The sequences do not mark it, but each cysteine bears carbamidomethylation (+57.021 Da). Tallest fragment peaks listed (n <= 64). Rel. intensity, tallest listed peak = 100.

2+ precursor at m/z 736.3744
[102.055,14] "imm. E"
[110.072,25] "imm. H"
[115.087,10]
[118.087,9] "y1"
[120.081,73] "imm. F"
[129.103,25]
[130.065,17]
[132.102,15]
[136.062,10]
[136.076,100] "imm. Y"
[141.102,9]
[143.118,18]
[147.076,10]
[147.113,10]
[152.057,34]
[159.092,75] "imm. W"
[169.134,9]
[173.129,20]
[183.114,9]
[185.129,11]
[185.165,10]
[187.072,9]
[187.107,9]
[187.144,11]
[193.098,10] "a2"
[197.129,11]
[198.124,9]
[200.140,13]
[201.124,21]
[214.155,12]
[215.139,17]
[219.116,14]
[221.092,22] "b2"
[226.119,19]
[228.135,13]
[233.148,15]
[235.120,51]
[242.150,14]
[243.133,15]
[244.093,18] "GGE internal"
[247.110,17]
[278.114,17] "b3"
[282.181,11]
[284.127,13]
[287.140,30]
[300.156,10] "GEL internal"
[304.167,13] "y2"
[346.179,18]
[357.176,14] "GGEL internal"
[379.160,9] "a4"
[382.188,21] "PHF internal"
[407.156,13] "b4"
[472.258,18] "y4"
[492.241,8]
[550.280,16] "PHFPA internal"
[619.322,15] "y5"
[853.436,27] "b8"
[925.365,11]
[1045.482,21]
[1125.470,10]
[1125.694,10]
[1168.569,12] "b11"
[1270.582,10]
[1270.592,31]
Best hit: YGGELVPHFPAWV [99%]
Mods: none; Monoisotopic mass: 1470.7296 Da; Mass error: +3.2 ppm; Share of listed intensity explained: 45%; Bond coverage: 7 of 12; From protein: Filamin-B (Flnb, Q80X90); Position in protein: 1208-1220; Residues the ladder does not order: Y1-G2, L5-H8, P10-A11

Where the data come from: The specimen is from Mus musculus. Recorded for this sample: strain: NOD; material: pancreatic islets. Peptides were generated by digestion with trypsin. The experiment used timsTOF as its mass spectrometer. Multiply charged fragments may be listed at their singly charged m/z, since the data were charge-deconvoluted.